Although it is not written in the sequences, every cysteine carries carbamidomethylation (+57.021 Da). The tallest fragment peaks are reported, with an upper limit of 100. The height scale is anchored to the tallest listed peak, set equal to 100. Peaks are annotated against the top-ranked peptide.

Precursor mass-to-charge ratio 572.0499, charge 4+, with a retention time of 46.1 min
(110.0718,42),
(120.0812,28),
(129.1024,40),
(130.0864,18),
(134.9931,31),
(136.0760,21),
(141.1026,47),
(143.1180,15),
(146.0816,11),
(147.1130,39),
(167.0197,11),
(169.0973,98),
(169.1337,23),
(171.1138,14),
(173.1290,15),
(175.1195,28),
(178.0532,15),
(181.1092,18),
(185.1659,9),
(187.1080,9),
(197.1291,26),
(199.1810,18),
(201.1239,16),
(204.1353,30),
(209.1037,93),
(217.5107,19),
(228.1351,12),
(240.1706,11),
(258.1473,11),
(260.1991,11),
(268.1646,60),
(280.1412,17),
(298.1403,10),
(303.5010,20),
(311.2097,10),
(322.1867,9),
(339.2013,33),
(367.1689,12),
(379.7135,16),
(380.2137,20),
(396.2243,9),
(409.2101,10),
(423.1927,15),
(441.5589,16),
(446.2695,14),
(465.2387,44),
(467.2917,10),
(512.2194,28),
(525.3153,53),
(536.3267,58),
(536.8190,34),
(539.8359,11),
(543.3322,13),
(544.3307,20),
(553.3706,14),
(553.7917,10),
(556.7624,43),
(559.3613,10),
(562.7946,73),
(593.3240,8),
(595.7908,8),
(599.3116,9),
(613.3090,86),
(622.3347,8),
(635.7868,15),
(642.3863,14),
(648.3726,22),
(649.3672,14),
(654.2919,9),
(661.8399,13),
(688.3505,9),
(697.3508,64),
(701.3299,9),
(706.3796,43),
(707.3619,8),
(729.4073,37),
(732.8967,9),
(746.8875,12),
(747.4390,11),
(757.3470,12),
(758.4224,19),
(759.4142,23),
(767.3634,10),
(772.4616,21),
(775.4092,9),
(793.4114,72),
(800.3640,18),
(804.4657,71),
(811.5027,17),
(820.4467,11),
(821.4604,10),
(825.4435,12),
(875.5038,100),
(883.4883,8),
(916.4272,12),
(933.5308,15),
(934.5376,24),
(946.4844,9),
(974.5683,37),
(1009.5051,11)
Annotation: {"147.1130": "y1 +K", "423.1927": "y3 +M(ox)E", "649.3672": "y5 +LL", "706.3796": "y6 +G", "793.4114": "y7 +S", "209.1037": "b2 +AH", "280.1412": "b3 +A", "367.1689": "b4 +S", "654.2919": "b7 +TEG", "767.3634": "b8 +I", "556.7624": "b11++ +AHH", "613.3090": "b12++ +L", "409.2101": "b12+++", "661.8399": "b13++ +P", "441.5589": "b13+++", "697.3508": "b14++ +A", "465.2387": "b14+++", "746.8875": "b15++ +V", "129.1024": "y1-H2O", "130.0864": "y1-NH3", "258.1473": "y2-H2O", "642.3863": "y6-CH4SO", "775.4092": "y7-H2O", "946.4844": "y9-NH3", "688.3505": "b14-H2O++", "181.1092": "a2", "322.1867": "int(IAH)", "110.0718": "Imm-H"}
Proposed peptide: AHASTEGIAHHLPAVSGLLM(ox)EK
Estimated confidence: likely, 80%
Other candidates: AHASTEGIAHHIPAVSGLLM(ox)EK (unlikely, 20%)
I/L variants: identical fragment masses.
Precursor neutral mass: 2284.170 Da
Likely also present: APVAGVAM(ox)GLIK/2 at m/z 571.84, with b2 169.0973, y2 260.1991, b3 268.1646, b4 339.2013, b5 396.2243, y6 648.3726, y8 804.4657, y9 875.5038, y10 974.5683

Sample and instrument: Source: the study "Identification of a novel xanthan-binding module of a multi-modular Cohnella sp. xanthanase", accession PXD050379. Sampled organism(s): Cohnella sp. The sample: strain: 56 VKM B-36720; genome: JAZDQE000000000; material: culture supernatant (secretome); extract: in-gel tryptic digest. The proteins were cleaved with trypsin. Acquired on Q Exactive HF with HCD.